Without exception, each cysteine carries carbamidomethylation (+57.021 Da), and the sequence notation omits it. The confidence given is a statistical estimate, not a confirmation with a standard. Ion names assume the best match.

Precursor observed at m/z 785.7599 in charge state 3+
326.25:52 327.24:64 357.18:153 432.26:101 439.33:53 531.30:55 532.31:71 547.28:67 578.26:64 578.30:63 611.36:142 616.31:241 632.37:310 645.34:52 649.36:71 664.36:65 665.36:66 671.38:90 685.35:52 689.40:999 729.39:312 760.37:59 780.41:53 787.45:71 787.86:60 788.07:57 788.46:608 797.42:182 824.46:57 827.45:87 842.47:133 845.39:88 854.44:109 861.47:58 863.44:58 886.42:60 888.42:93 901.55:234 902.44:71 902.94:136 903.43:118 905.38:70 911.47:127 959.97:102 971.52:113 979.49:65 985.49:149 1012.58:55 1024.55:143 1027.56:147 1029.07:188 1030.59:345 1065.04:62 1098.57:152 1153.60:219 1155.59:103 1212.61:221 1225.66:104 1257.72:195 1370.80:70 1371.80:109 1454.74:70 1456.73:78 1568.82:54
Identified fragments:
* 357.18 = int GGIE
* 432.26 = y4
* 611.36 = b6
* 632.37 = y6
* 671.38 = y7-H2O
* 689.40 = y7
* 788.46 = y8
* 886.42 = b8
* 901.55 = y9
* 985.49 = b9
* 1012.58 = y10-H2O
* 1027.56 = y20(2+)
* 1030.59 = y10
* 1098.57 = b10
* 1155.59 = b11
* 1212.61 = b12
* 1257.72 = y13
* 1370.80 = y14
* 1371.80 = y14 iso1
* 1454.74 = b14
Assignment: MAVPIVDCVLGGIELVGSIVGTR
Estimated probability: 0.99
Mods: only the fixed ones
Precursor error: -5.2 ppm
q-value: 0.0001
Observed mass: 2354.258 Da
Order not fixed by the main ion series: M1-V3, P4-V6, D7-C8, S18-I19, V20-R23

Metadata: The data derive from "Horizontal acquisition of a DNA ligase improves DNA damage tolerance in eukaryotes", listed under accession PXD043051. The sample was taken from Adineta vaga. Conditions of this sample: material: whole animal soluble protein extract. Protease for the digest: trypsin. Note that the instrument was timsTOF Pro.